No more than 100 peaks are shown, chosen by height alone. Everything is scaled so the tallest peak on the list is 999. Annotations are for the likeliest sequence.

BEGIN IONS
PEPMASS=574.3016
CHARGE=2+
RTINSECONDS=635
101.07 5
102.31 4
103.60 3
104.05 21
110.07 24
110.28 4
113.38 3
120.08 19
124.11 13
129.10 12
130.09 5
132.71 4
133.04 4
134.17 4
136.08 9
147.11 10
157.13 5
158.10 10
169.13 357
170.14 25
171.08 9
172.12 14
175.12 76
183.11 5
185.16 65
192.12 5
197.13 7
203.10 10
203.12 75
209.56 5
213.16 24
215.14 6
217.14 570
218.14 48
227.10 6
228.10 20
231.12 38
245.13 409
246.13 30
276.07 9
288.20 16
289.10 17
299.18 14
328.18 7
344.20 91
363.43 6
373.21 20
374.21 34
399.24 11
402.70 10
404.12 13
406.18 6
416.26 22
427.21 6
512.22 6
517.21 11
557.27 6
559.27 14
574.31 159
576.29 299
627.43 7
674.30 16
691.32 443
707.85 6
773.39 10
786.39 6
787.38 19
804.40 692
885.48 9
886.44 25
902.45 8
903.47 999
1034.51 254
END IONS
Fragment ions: 175.12 [y1 +R]; 288.20 [y2 +L]; 416.26 [y3 +Q]; 576.29 [y4 +C(cam)]; 691.32 [y5 +D]; 804.40 [y6 +L]; 402.70 [y6++]; 903.47 [y7 +V]; 1034.51 [y8 +M]; 245.13 [b2 +IM]; 344.20 [b3 +V]; 399.24 [y3-NH3]; 559.27 [y4-NH3]; 674.30 [y5-NH3]; 786.39 [y6-H2O]; 787.38 [y6-NH3]; 886.44 [y7-NH3]; 217.14 [a2]; 185.16 [int VL-CO]; 203.12 [int MV-CO]; 213.16 [int VL]; 231.12 [int MV]; 276.07 [int DC(cam)]; 289.10 [int C(cam)Q]; 328.18 [int VLD]; 404.12 [int DC(cam)Q]; 517.21 [int LDC(cam)Q]; 101.07 [Imm-Q]; 104.05 [Imm-M]; 133.04 [Imm-C(cam)]; 218.14 [a2 isotope]; 246.13 [b2 isotope]
Ranking: {"IMVLDC(cam)QLR": "99%"}
Modifications: carbamidomethylation on C6
Elemental formula: C48H86N14O14S2
Calculated mass: 1146.5889 Da
Precursor mass error: -0.3 ppm
Backbone bonds with an ion: 8 of 8
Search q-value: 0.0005
Neutral mass: 1146.589 Da
Residues whose order the peaks leave open: none

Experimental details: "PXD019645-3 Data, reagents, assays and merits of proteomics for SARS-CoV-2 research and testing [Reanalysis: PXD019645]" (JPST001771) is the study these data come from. Experimental condition: material: cells. Cleavage enzyme: trypsin. For these measurements the instrument was Orbitrap Fusion Lumos.